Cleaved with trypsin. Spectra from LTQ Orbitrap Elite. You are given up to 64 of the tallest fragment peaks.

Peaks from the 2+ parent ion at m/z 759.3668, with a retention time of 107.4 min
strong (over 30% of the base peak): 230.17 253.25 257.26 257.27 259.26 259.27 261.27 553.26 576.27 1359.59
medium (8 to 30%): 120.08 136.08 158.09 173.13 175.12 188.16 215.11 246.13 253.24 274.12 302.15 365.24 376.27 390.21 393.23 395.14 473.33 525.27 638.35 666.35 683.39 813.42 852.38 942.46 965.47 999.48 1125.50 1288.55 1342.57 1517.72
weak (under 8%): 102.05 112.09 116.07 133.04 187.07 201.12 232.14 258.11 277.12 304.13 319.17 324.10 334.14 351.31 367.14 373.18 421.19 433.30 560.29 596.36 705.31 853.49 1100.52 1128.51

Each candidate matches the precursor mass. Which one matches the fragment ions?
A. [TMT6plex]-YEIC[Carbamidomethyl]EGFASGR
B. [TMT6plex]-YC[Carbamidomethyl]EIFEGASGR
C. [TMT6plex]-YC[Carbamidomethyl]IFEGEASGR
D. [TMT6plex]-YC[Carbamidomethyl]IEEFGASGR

Chosen: C ([TMT6plex]-YC[Carbamidomethyl]IFEGEASGR).

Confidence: 0.99
Matched peaks: 102.05 imm E, 112.09 imm R-NH3, 120.08 imm F, 133.04 imm C(cam), 136.08 imm Y, 158.09 y1-NH3, 175.12 y1, 215.11 y2-NH3, 230.17 intact tag, 232.14 y2, 258.11 internal GEA, 302.15 y3-NH3, 319.17 y3, 334.14 internal FEG, 365.24 a1, 373.18 y4-NH3, 390.21 y4, 393.23 b1, 421.19 internal C[Carbamidomethyl]IF, 525.27 a2, 553.26 b2, 576.27 y6, 638.35 a3, 666.35 b3, 705.31 y7, 813.42 b4, 852.38 y8, 942.46 b5, 965.47 y9, 999.48 b6, 1100.52 a7, 1125.50 y10, 1128.51 b7, 1517.72 p